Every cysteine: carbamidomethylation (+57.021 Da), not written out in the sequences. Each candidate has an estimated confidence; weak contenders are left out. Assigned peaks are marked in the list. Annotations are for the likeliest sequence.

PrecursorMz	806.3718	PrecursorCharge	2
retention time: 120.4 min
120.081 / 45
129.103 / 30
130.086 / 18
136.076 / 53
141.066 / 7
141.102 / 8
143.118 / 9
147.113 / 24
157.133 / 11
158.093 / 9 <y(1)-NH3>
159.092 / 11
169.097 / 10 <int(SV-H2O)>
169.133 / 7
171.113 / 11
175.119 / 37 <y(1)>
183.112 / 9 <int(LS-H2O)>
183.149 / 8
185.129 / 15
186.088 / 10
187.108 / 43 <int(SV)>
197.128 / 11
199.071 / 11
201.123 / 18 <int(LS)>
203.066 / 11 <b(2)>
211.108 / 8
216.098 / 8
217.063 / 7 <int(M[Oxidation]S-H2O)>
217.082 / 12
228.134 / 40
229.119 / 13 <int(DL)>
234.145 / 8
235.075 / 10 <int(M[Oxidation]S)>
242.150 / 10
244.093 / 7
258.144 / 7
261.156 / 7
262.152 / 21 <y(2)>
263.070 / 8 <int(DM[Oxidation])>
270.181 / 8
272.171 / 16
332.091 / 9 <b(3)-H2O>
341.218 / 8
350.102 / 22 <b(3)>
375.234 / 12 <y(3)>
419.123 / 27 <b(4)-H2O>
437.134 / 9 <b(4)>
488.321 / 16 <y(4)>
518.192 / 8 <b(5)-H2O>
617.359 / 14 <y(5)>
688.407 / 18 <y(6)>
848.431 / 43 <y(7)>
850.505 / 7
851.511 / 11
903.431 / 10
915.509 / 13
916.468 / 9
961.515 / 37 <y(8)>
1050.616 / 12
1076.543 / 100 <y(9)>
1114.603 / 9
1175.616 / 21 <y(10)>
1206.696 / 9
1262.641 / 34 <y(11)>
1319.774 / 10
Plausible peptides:
1) SDM[Oxidation]SVDLCAELLSR, 99%
Modifications: oxidation on M3
Formula: C64H110N18O26S2
Monoisotopic mass: 1610.7280 Da
Mass error: +0.6 ppm
Share of listed intensity explained: 52%
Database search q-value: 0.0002
Protein match: Proteasome subunit beta type-1 (pbs-6, P34286)
Organism: Caenorhabditis elegans
Observed mass: 1610.729 Da
Residues whose order the peaks leave open: S1-D2

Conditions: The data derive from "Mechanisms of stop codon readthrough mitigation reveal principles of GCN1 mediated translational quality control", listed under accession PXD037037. The study covers Caenorhabditis elegans and Homo sapiens. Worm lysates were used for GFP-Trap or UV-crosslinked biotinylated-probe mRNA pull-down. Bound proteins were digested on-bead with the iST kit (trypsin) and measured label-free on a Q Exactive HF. Cleaved with trypsin. Instrument used: Q Exactive HF. Fragmentation used: HCD.